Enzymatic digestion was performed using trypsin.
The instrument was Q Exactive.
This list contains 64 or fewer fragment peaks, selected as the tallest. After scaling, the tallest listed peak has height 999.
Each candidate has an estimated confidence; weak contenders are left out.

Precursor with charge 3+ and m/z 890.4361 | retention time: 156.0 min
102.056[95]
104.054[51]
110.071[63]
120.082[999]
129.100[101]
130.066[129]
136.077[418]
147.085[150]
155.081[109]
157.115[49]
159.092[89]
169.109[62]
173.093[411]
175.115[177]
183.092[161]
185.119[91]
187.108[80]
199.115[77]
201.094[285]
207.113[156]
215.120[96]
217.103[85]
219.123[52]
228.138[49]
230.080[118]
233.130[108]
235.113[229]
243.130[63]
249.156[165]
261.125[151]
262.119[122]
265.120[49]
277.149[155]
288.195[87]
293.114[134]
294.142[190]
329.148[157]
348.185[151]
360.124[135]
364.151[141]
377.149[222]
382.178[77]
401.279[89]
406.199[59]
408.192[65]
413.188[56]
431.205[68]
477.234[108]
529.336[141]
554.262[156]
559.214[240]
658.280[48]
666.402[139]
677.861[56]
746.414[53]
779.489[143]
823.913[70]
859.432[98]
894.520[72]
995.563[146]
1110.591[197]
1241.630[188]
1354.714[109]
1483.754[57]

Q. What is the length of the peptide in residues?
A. Its length is 22 residues.

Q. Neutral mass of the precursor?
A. Neutral mass = 3 × (m/z − 1.00728) = 2668.286 Da.

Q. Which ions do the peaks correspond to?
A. 666.402 (y5), 779.489 (y6 +L), 894.520 (y7 +D), 995.563 (y8 +T), 1110.591 (y9 +D), 1241.630 (y10 +M), 1354.714 (y11 +L), 677.861 (y11++), 1483.754 (y12 +E), 823.913 (y13++ +Y), 859.432 (y14++ +A), 559.214 (b5-H2O), 658.280 (b6-H2O), 102.056 (a1), 173.093 (a2), 262.119 (internal FN), 265.120 (internal YE-CO), 293.114 (internal YE), 329.148 (internal NDV), 364.151 (internal AYE), 406.199 (internal YEL), 477.234 (internal IAYE), 104.054 (imm. M), 110.071 (imm. H), 120.082 (imm. F), 136.077 (imm. Y)

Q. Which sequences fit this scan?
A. EAFNDVYIAYELMDTDLHQIIR (confidence 99%)

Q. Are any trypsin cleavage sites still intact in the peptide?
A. No, none.